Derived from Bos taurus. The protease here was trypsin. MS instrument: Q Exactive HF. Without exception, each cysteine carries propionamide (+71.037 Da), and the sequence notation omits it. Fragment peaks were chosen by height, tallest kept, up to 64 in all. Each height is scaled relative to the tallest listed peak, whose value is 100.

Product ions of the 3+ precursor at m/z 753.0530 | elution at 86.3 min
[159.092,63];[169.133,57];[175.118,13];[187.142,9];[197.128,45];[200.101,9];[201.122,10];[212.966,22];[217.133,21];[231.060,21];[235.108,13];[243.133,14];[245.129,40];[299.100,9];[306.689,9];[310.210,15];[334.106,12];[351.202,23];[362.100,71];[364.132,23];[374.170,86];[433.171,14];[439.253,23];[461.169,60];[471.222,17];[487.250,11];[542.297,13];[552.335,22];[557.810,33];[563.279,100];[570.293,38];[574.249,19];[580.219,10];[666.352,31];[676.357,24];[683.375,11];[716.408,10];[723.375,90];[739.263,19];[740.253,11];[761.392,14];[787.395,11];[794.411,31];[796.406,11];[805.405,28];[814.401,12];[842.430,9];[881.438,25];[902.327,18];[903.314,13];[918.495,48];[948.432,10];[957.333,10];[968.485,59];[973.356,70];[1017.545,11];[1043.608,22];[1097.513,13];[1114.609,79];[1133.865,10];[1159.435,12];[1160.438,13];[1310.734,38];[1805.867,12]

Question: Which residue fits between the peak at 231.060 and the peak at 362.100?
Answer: A residue mass of 131.040, that of methionine (M), matches the observed gap of 131.040.

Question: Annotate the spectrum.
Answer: {"b2": 231.060, "VLP internal": 310.210, "a3": 334.106, "y3": 351.202, "b3": 362.100, "PFE internal": 374.170, "a4": 433.171, "PVIE internal": 439.253, "b4": 461.169, "PFEP internal": 471.222, "LPFE internal": 487.250, "PVIEI internal": 552.335, "y10++": 557.810, "y5": 563.279, "PFEPV internal": 570.293, "b5": 574.249, "y6": 676.357, "y7-H2O": 787.395, "y7": 805.405, "y8": 918.495, "y9": 1017.545, "y10": 1114.609, "y12": 1310.734}

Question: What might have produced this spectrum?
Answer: DDMVLPFEPVPVIEIPDFGK (confidence 99%)

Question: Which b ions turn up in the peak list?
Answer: b2, b3, b4 and b5.

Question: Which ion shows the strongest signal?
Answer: m/z 563.279 is labelled y5, which refers to the last 5 residues (PDFGK), charge 1+.

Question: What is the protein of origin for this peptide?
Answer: Leucine--tRNA ligase, cytoplasmic (LARS1, A0A3S5ZPT9), residues 420 to 439.

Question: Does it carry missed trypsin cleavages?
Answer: No.